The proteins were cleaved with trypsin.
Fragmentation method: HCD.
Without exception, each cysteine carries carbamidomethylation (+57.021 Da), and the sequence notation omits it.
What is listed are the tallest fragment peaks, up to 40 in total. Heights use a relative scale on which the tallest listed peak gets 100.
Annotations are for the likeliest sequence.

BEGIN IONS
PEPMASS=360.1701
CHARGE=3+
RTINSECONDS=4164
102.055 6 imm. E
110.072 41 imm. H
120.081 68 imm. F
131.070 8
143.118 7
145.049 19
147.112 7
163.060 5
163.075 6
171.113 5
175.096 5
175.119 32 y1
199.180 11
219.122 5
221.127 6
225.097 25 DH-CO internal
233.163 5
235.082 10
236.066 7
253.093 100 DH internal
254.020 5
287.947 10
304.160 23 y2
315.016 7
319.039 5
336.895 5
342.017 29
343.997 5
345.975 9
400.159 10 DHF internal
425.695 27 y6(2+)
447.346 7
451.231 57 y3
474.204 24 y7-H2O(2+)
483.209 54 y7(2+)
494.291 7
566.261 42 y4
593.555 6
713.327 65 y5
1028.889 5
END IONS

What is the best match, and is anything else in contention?
LDHFN[Deamidated]FER - 99%

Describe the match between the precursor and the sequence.
Computed m/z 360.1699, giving +0.5 ppm error.

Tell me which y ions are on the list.
y1, y2, y3, y4, y5, y6 and y7.